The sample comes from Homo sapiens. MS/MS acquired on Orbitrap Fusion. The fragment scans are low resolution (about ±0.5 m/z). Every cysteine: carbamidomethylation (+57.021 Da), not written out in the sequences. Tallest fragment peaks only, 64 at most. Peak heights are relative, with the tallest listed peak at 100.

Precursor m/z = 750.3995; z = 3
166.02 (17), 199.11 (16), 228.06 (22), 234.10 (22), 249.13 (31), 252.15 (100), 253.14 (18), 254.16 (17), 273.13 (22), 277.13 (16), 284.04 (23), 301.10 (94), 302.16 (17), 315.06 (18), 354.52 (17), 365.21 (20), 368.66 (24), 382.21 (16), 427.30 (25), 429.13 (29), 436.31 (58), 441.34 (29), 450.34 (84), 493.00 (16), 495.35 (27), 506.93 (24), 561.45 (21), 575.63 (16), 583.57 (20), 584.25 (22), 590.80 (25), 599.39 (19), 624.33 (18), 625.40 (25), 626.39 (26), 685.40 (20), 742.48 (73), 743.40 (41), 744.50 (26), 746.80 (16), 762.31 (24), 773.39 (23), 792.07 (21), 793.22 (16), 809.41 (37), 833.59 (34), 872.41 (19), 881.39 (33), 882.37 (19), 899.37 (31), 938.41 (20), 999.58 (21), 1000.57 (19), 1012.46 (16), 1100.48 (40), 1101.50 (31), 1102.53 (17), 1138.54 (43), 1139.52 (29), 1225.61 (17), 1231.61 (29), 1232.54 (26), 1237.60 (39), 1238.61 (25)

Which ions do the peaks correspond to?
y2: 254.16
a2: 273.13
b2: 301.10
y3-NH3: 365.21
y3: 382.21
b3: 429.13
b7^2: 450.34
y4: 495.35
b8^2: 506.93
b10-H2O^2: 590.80
y5: 624.33
b6: 762.31
y7: 809.41
b7-H2O: 881.39
b7: 899.37
y8: 938.41
b8: 1012.46
y10: 1138.54
y10 13C: 1139.52
y11: 1237.60
y11 13C: 1238.61

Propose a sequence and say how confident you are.
YHQVFSHIVSLEGQEIQVK(+8.01), firm, 99%

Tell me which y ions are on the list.
y2, y3, y4, y5, y7, y8, y10 and y11.